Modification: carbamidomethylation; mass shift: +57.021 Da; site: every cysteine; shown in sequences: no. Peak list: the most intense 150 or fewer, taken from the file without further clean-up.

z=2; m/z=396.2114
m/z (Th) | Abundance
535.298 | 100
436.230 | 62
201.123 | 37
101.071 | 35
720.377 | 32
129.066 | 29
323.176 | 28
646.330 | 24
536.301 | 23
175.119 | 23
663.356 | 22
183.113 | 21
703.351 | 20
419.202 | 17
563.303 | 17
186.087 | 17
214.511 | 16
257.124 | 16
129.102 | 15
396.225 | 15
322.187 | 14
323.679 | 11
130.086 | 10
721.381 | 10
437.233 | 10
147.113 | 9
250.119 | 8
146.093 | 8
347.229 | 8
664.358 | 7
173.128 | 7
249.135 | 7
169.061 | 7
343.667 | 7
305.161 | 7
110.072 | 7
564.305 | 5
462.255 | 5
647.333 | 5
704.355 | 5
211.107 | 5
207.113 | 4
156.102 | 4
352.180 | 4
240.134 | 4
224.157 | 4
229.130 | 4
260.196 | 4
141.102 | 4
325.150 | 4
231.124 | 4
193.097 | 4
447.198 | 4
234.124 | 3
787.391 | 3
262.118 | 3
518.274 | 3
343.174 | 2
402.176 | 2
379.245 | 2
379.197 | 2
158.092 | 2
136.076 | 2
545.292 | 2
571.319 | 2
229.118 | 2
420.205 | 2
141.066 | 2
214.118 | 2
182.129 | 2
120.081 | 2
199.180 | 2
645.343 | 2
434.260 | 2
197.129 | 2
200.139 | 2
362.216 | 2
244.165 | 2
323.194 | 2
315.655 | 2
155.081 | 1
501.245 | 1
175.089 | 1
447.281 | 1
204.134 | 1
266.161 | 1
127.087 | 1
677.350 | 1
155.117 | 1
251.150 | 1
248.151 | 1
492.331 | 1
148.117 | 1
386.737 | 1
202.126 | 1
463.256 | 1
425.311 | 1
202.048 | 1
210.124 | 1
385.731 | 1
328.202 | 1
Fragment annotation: y1 +R (175.119) | y2 +F (322.187) | y3 +N (436.230) | y4 +V (535.298) | y5 +Q (663.356) | y6 +G (720.377) | b2 +AG (129.066) | b3 +Q (257.124) | y1-NH3 (158.092) | y2-NH3 (305.161) | y3-NH3 (419.202) | y4-NH3 (518.274) | y5-NH3 (646.330) | y6-NH3 (703.351) | y6-NH3++ (352.180) | a2 (101.071) | a3 (229.130) | internal-GQ (186.087) | internal-VN (214.118) | internal-NF-CO (234.124) | internal-NF (262.118) | imm. F (120.081) | y3-NH3 13C (420.205) | y3 13C (437.233) | y4 13C (536.301) | y5-NH3 13C (647.333) | y5 13C (664.358) | y6-NH3 13C (704.355) | y6 13C (721.381)
Leading candidate: AGQVNFR (0.99)
Mods: none | Intensity explained: 59% | Bond coverage: 6 of 6 | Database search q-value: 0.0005 | Precursor neutral mass: 790.408 Da | Residues whose order the peaks leave open: none

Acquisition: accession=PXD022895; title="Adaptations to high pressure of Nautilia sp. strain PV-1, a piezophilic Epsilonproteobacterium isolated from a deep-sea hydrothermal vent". Organism(s): Nautilia sp. PV-1. Digestion enzyme: trypsin. Data were collected on Q Exactive HF.